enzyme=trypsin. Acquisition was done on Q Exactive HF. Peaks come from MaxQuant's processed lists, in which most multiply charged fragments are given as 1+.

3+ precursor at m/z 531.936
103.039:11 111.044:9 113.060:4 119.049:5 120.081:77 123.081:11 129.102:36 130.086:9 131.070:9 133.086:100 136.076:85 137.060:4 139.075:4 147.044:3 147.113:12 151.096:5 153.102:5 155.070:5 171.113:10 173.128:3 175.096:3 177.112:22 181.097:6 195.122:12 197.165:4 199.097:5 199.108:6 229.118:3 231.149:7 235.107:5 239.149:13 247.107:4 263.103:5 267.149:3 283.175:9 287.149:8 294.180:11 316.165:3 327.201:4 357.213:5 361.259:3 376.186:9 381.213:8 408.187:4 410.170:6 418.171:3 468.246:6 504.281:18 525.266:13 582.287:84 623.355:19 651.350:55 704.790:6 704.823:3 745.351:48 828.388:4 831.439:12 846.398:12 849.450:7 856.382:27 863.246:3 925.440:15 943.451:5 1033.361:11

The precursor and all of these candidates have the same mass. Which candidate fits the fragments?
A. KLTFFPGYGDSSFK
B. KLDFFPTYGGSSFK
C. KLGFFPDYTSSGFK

Candidate B. Looking at matched b and y ions, we get 4 for A, 13 for B and 3 for C.

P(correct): 0.99
Annotation:
136.076 → imm. Y
582.287 → y6
120.081 → imm. F
651.350 → b5
745.351 → y7
129.102 → y1-H2O
623.355 → a5
504.281 → b4
925.440 → y9-H2O
525.266 → y5
831.439 → b7-H2O
846.398 → y8
147.113 → y1
294.180 → y2
171.113 → int. PT-CO
376.186 → int. LDF
130.086 → y1-NH3
381.213 → y3
849.450 → b7
410.170 → int. DFF
181.097 → int. PT-H2O
468.246 → y4
199.108 → int. PT
263.103 → int. DF
357.213 → b3
943.451 → y9
235.107 → int. SF
828.388 → y8-H2O
229.118 → int. LD